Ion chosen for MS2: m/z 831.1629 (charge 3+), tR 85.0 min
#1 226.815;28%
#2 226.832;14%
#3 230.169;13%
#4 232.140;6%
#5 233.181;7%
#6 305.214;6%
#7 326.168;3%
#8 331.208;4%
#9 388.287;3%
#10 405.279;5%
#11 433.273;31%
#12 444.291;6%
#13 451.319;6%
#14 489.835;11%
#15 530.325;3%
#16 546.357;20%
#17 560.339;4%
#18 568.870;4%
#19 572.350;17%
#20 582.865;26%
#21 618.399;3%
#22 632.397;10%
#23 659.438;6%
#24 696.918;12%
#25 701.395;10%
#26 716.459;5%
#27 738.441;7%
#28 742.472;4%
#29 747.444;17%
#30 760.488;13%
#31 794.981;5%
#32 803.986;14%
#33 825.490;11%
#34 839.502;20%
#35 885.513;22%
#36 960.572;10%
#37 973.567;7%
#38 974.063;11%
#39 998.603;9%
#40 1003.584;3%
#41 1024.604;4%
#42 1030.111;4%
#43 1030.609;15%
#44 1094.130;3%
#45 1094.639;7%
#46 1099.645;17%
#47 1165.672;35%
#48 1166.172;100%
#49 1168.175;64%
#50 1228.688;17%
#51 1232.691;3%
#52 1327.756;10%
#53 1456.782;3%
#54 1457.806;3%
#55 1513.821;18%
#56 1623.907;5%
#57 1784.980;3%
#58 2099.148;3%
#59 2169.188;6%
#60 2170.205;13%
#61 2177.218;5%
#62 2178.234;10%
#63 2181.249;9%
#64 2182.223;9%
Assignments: 232.14: y(2) +GR; 331.21: y(3) +V; 444.29: y(4) +L; 572.35: y(5) +Q; 701.40: y(6) +E; 885.51: y(8) +AL; 998.60: y(9) +I; 1099.65: y(10) +T; 1228.69: y(11) +E; 1327.76: y(12) +V; 1513.82: y(14) +GE; 973.57: y(15) 2+ +K[TMTpro]; 1030.11: y(16) 2+ +I; 433.27: b(1) +[TMTpro]-Q; 546.36: b(2) +I; 489.84: b(3) 2+ +K[TMTpro]; 582.87: b(5) 2+ +GE; 632.40: b(6) 2+ +V; 696.92: b(7) 2+ +E; 747.44: b(8) 2+ +T; 803.99: b(9) 2+ +I; 839.50: b(10) 2+ +A; 960.57: b(12) 2+ +LE; 1024.60: b(13) 2+ +Q; 738.44: b(8)-H2O 2+; 794.98: b(9)-H2O 2+; 405.28: a(1); 825.49: prec-NH3 3+; 305.21: intact tag; 974.06: y(15) 2+ isotope
What it could be:
- [TMTpro]-QIK[TMTpro]GEVETIALEQLVGR - 99%
Modified residues: a TMTpro tag on the N-terminus and a TMTpro tag on K3
Chemical formula: C98[13C]14H193N25[15N]4O33
Calculated monoisotopic mass: 2490.4667 Da
Precursor error: +0.1 ppm
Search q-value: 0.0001
Observed mass: 2490.467 Da

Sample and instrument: The proteins had been digested by trypsin. Tandem mass spectra were obtained on Orbitrap Fusion Lumos.